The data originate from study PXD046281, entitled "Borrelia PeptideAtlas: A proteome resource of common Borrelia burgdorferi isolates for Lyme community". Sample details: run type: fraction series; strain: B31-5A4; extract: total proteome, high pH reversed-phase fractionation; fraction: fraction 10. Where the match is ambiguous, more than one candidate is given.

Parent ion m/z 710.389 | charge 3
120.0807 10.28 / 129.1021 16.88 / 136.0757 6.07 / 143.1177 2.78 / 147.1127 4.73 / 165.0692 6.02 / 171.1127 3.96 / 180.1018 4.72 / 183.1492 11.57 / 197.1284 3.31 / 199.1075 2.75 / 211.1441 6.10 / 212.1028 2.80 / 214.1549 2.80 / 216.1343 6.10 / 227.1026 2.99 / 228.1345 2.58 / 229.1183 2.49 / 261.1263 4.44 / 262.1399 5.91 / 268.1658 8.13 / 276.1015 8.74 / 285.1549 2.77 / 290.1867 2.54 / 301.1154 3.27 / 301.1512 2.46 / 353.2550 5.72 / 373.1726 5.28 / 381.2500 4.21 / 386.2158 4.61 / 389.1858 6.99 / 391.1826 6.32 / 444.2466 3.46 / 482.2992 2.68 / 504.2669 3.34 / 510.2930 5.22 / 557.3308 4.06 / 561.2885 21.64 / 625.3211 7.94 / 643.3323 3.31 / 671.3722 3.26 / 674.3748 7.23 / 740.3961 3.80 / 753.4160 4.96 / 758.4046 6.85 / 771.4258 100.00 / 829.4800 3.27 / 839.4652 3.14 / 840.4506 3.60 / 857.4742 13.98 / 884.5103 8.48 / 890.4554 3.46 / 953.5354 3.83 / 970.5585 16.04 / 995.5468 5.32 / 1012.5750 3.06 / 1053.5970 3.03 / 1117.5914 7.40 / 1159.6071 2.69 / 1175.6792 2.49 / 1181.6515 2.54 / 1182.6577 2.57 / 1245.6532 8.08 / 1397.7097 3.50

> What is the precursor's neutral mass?
2128.145 Da, found by subtracting 1.00728 from the m/z and multiplying the difference by 3.

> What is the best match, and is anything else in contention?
{"SKLDLNSVLM[Oxidation]QIPIGLEDK": "99%"}

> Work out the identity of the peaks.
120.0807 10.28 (unassigned) / 129.1021 16.88 (y1-18) / 136.0757 6.07 (unassigned) / 143.1177 2.78 (int. IG-28) / 147.1127 4.73 (y1) / 165.0692 6.02 (unassigned) / 171.1127 3.96 (int. IG) / 180.1018 4.72 (unassigned) / 183.1492 11.57 (int. IP-28) / 197.1284 3.31 (unassigned) / 199.1075 2.75 (b2-17) / 211.1441 6.10 (int. IP) / 212.1028 2.80 (unassigned) / 214.1549 2.80 (unassigned) / 216.1343 6.10 (b2) / 227.1026 2.99 (unassigned) / 228.1345 2.58 (int. LN) / 229.1183 2.49 (int. LD) / 261.1263 4.44 (int. LM[Oxidation]) / 262.1399 5.91 (y2) / 268.1658 8.13 (int. PIG) / 276.1015 8.74 (int. M[Oxidation]Q) / 285.1549 2.77 (unassigned) / 290.1867 2.54 (unassigned) / 301.1154 3.27 (unassigned) / 301.1512 2.46 (int. NSV) / 353.2550 5.72 (unassigned) / 373.1726 5.28 (y3-18) / 381.2500 4.21 (int. IPIG) / 386.2158 4.61 (y7^2+) / 389.1858 6.99 (int. LM[Oxidation]Q) / 391.1826 6.32 (y3) / 444.2466 3.46 (b4) / 482.2992 2.68 (unassigned) / 504.2669 3.34 (y4) / 510.2930 5.22 (int. PIGLE) / 557.3308 4.06 (b5) / 561.2885 21.64 (y5) / 625.3211 7.94 (int. PIGLED) / 643.3323 3.31 (unassigned) / 671.3722 3.26 (b6) / 674.3748 7.23 (y6) / 740.3961 3.80 (b7-18) / 753.4160 4.96 (y7-18) / 758.4046 6.85 (b7) / 771.4258 100.00 (y7) / 829.4800 3.27 (a8) / 839.4652 3.14 (b8-18) / 840.4506 3.60 (b8-17) / 857.4742 13.98 (b8) / 884.5103 8.48 (y8) / 890.4554 3.46 (unassigned) / 953.5354 3.83 (b9-17) / 970.5585 16.04 (b9) / 995.5468 5.32 (y9-17) / 1012.5750 3.06 (y9) / 1053.5970 3.03 (b10-64) / 1117.5914 7.40 (b10) / 1159.6071 2.69 (y10) / 1175.6792 2.49 (unassigned) / 1181.6515 2.54 (b11-64) / 1182.6577 2.57 (b11-64 13C) / 1245.6532 8.08 (b11) / 1397.7097 3.50 (unassigned)